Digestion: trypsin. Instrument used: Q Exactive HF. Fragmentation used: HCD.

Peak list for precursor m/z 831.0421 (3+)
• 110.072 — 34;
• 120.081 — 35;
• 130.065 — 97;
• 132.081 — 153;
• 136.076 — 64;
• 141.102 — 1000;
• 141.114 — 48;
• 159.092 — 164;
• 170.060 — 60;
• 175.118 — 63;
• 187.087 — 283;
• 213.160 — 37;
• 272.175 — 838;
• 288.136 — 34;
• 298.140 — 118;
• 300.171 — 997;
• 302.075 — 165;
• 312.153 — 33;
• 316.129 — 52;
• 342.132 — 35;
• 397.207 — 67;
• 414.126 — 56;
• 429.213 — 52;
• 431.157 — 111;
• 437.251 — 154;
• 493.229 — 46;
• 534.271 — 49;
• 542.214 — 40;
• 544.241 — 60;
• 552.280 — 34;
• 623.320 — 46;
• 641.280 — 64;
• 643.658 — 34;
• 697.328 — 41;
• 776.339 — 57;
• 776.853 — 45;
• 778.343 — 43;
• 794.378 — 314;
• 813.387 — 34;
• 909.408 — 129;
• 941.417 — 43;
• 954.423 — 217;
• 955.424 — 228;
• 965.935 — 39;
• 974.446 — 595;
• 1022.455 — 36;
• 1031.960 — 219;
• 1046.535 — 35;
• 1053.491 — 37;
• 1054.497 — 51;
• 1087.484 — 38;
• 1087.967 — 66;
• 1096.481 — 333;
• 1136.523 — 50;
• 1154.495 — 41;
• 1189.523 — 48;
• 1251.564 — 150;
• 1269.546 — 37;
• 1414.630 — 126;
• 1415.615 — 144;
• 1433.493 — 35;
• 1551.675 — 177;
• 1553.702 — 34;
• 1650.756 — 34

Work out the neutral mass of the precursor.
First m/z − 1.00728, then × 3: 2490.104 Da.

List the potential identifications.
1. LWEDPEAVHYDNLDGNADVYR - confident

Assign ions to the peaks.
110.072 = imm. H, 136.076 = imm. Y, 159.092 = imm. W, 175.118 = y1, 272.175 = a2, 288.136 = WE-CO internal, 298.140 = PEA internal, 300.171 = b2, 316.129 = WE internal, 342.132 = EDP internal, 397.207 = PEAV internal, 429.213 = b3, 431.157 = WED internal, 437.251 = y3, 534.271 = y4-H2O, 544.241 = b4, 552.280 = y4, 623.320 = y5, 697.328 = PEAVHY internal, 776.339 = y13++, 794.378 = y7, 909.408 = y8, 965.935 = y17-NH3++, 974.446 = y17++, 1031.960 = y18++, 1087.484 = y19-H2O++, 1087.967 = y19-NH3++, 1096.481 = y19++, 1136.523 = y10, 1189.523 = y20++, 1251.564 = y11, 1414.630 = y12, 1551.675 = y13, 1650.756 = y14

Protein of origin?
Flagellar motor switch phosphatase FliY (BSQ49_10860, A0A3Q8CAC0, Liquorilactobacillus hordei), residues 167 to 187.

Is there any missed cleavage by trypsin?
None were missed.